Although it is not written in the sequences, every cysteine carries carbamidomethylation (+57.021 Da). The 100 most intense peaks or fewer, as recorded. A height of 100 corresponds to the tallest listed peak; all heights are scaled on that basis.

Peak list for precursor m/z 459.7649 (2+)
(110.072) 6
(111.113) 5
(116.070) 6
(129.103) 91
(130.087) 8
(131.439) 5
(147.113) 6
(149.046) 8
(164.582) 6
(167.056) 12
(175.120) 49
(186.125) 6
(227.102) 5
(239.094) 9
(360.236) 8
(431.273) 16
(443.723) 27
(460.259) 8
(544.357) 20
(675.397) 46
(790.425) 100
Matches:
- KDMLAGKR: almost certain, 99%
PTMs: none
Formula: C38H71N13O11S
Calculated mass: 917.5117 Da
Intensity explained: 56%
Cleavages seen: 6 of 7
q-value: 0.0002
Protein: 2,3-bisphosphoglycerate-dependent phosphoglycerate mutase (gpmA, A0A0B7GTS8)
Precursor neutral mass: 917.515 Da
Order not fixed by the main ion series: G6-K7
Assigned peaks:
y1	175.120
int GK	186.125
b2-NH3	227.102
y3	360.236
y4	431.273
y5	544.357
y6	675.397
y7	790.425

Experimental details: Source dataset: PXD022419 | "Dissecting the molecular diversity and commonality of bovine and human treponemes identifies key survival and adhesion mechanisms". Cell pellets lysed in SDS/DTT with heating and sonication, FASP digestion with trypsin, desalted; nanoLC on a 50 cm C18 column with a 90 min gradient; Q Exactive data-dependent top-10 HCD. Sample details: material: cell pellet. The peptides come from proteins digested with trypsin. MS/MS acquired on Q Exactive.